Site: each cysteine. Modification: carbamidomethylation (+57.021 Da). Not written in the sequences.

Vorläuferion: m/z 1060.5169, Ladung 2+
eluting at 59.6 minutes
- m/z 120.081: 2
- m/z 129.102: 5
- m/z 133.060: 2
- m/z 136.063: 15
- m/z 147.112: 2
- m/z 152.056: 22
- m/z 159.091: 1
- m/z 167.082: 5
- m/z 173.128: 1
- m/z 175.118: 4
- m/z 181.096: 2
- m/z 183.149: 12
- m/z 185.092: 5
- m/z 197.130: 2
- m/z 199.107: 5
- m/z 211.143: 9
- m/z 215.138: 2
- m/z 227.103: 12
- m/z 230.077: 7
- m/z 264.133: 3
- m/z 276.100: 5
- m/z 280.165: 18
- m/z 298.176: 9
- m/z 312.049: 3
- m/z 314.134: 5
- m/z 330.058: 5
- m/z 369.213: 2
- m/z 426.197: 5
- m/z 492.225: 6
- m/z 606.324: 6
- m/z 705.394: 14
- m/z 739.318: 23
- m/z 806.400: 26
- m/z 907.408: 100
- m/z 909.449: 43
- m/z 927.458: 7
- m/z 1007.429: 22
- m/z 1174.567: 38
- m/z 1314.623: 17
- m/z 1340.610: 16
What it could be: {"VTPLPSLAS[Phospho]PAVPAPGYCSR": "very likely"}
Modified residues: phosphorylation on S9 | Chemical formula: C91H147N24O30PS | Monoisotopic mass: 2119.0173 Da | Mass error: +0.9 ppm
Annotation: 167.082 [int(PS-H2O)] | 173.128 [a2] | 175.118 [y1] | 181.096 [int(TP-H2O)] | 183.149 [int(PL-CO)] | 185.092 [int(PS)] | 197.130 [int(VP)] | 199.107 [int(TP)] | 211.143 [int(PL)] | 280.165 [b3-H2O] | 298.176 [b3] | 369.213 [int(PSLA)] | 739.318 [y6] | 806.400 [y16-H3PO4²⁺] | 907.408 [y8] | 1174.567 [y11] | 1314.623 [y13-H3PO4]

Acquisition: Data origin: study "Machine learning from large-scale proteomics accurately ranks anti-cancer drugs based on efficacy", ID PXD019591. The sample derives from Homo sapiens. The protease here was trypsin. The experiment used Q Exactive Plus as its mass spectrometer.